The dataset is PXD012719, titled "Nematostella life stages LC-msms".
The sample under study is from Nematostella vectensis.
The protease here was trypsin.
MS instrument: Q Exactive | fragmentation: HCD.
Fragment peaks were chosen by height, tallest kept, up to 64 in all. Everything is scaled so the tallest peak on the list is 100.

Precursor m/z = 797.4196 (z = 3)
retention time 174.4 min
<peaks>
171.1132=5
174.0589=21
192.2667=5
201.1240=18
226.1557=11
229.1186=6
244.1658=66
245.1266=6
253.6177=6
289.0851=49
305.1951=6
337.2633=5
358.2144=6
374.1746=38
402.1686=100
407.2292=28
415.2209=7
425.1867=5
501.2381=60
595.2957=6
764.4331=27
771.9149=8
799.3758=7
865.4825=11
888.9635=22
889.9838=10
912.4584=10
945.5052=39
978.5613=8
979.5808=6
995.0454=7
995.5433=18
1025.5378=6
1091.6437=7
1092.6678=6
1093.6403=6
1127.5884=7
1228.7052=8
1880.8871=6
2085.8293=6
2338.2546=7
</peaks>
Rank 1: [Acetyl]-MDLVLSFADQHLLTPFIYPK
Match probability: 99%
Molecular formula: C114H172N24O30S
Calculated mass: 2389.2392 Da
Intensity explained: 80%
Cleavages seen: 13 of 19
Organism: Nematostella vectensis
Observed mass: 2389.237 Da
Peak identities:
<peaks>
171.1132=5 [none]
174.0589=21 [b1]
192.2667=5 [none]
201.1240=18 [int LS]
226.1557=11 [y2-H2O]
229.1186=6 [int DL]
244.1658=66 [y2]
245.1266=6 [int PF]
253.6177=6 [none]
289.0851=49 [b2]
305.1951=6 [none]
337.2633=5 [none]
358.2144=6 [int PFI]
374.1746=38 [a3]
402.1686=100 [b3]
407.2292=28 [y3]
415.2209=7 [none]
425.1867=5 [none]
501.2381=60 [b4]
595.2957=6 [none]
764.4331=27 [y6]
771.9149=8 [y13++]
799.3758=7 [none]
865.4825=11 [y7]
888.9635=22 [y15++]
889.9838=10 [none]
912.4584=10 [none]
945.5052=39 [y16++]
978.5613=8 [y8]
979.5808=6 [none]
995.0454=7 [y17++]
995.5433=18 [none]
1025.5378=6 [none]
1091.6437=7 [y9]
1092.6678=6 [none]
1093.6403=6 [none]
1127.5884=7 [none]
1228.7052=8 [y10]
1880.8871=6 [none]
2085.8293=6 [none]
2338.2546=7 [none]
</peaks>